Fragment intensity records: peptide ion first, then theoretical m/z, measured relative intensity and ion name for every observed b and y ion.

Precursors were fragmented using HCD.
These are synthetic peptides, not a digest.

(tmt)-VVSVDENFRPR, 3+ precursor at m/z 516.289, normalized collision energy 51
136.589[1] y2++
175.119[58] y1+
214.640[1] y3++
272.172[62] y2+
329.239[100] b1+
345.196[3] y5++
409.717[6] y6++
428.307[66] b2+
515.339[55] b3+
575.341[2] y4+
614.407[4] b4+
689.384[2] y5+
729.434[14] b5+
818.427[2] y6+

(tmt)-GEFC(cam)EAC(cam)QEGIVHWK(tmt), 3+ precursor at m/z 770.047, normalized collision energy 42
287.192[6] b1+
350.211[18] y3++
376.276[71] y1+
399.745[1] y4++
416.234[36] b2+
562.355[100] y2+
563.303[23] b3+
699.414[29] y3+
723.333[28] b4+
798.482[10] y4+
852.376[50] b5+
923.413[35] b6+
968.588[3] y6+
1083.444[10] b7+
1097.630[2] y7+
1211.502[4] b8+
1340.545[3] b9+
1397.566[6] b10+

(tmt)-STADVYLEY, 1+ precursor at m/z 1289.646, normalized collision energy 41
317.202[12] b1+
418.250[11] b2+
489.287[8] b3+
604.314[100] b4+
703.382[10] b5+
866.446[3] b6+

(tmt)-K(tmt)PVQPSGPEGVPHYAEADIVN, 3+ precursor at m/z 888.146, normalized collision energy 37
133.061[3] y1+
232.129[2] y2+
294.218[11] b1++
342.744[2] b2++
392.278[18] b3++
456.308[70] b4++
504.834[4] b5++
548.350[20] b6++
576.861[26] b7++
587.428[32] b1+
684.481[1] b2+
689.908[21] b9++
718.419[93] b10++
767.953[100] b11++
783.549[6] b3+
816.480[2] b12++
885.009[6] b13++
911.608[17] b4+
966.541[1] b14++
1095.693[1] b6+
1128.532[1] y10+
1152.714[3] b7+
1159.613[3] b18++
1534.899[1] b11+

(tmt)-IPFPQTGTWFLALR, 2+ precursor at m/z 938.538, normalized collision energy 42
175.119[46] y1+
288.203[6] y2+
343.254[100] b1+
359.240[9] y3+
440.307[10] b2+
472.324[8] y4+
587.375[12] b3+
619.393[6] y5+
805.472[4] y6+
812.487[2] b5+
906.520[1] y7+
963.541[6] y8+
1064.589[8] y9+
1071.604[1] b8+
1192.647[3] y10+
1289.700[9] y11+
1436.769[1] y12+
1533.821[8] y13+

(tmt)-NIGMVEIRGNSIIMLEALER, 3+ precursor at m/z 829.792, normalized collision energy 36
175.119[48] y1+
304.162[4] y2+
344.213[28] b1+
457.297[12] b2+
488.283[32] y4+
514.319[12] b3+
571.831[12] b8++
617.325[8] y5+
645.359[24] b4+
657.364[4] b10++
700.880[12] b11++
730.409[12] y6+
744.428[24] b5+
751.411[4] y13++
757.422[28] b12++
807.953[100] y14++
813.964[44] b13++
861.450[20] y7+
872.475[4] y15++
873.470[56] b6+
879.484[40] b14++
922.009[4] y16++
936.026[16] b15++
974.534[24] y8+
986.554[12] b7+
987.529[8] y17++
1000.547[36] b16++
1016.040[24] y18++
1036.066[20] b17++
1072.582[12] y19++
1087.618[8] y9+
1092.608[4] b18++
1157.129[12] b19++
1174.650[8] y10+
1345.714[20] y12+

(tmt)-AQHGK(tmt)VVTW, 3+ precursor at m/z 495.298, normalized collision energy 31
205.097[52] y1+
283.666[48] b3++
301.207[17] b1+
306.145[67] y2+
312.177[60] b4++
429.266[100] b2+
490.806[76] b5++
528.314[5] y7++
540.340[95] b6++
566.325[14] b3+
589.874[79] b7++
640.398[24] b8++
861.540[7] y5+
918.561[24] y6+

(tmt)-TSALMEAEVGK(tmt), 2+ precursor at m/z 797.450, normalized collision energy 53
331.218[65] b1+
376.276[11] y1+
418.250[100] b2+
433.297[16] y2+
489.287[79] b3+
532.366[5] y3+
602.371[34] b4+
661.408[1] y4+
732.445[1] y5+
733.412[9] b5+
862.454[7] b6+
933.491[1] b7+

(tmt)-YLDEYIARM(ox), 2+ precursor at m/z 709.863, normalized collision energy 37
166.053[9] y1+
322.154[1] y2+
393.234[44] b1+
506.318[20] b2+
621.345[97] b3+
627.340[23] b8++
669.339[6] y5+
750.387[100] b4+
798.381[7] y6+
913.450[93] b5+
1026.535[35] b6+
1097.572[28] b7+

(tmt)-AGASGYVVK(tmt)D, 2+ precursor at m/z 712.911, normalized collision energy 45
301.207[54] b1+
358.229[58] b2+
429.266[46] b3+
491.303[54] y2+
516.298[36] b4+
573.319[75] b5+
590.371[31] y3+
646.392[4] b9++
689.440[14] y4+
736.383[100] b6+
835.451[47] b7+
852.503[4] y5+
909.524[5] y6+
934.520[15] b8+
996.556[5] y7+
1124.615[3] y9+

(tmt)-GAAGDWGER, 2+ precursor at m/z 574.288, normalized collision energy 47
175.119[84] y1+
287.192[21] b1+
304.162[4] y2+
358.229[26] b2+
361.183[10] y3+
429.266[20] b3+
486.287[17] b4+
547.262[100] y4+
601.314[93] b5+
662.289[2] y5+
719.311[3] y6+
787.394[4] b6+
790.348[3] y7+
844.415[6] b7+
861.385[2] y8+